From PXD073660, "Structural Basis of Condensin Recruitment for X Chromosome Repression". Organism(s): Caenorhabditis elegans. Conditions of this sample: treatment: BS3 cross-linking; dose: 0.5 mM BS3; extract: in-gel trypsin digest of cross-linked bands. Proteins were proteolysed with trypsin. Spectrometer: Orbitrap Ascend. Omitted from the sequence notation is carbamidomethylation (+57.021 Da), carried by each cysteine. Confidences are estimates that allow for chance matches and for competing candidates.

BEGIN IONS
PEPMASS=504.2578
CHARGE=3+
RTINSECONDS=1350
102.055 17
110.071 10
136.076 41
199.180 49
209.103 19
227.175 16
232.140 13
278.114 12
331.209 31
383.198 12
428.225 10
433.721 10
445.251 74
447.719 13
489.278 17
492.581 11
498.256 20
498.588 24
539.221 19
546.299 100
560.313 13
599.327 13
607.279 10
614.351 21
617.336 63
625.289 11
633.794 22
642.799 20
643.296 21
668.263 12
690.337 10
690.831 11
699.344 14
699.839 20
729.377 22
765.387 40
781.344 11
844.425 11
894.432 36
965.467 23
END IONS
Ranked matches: unknown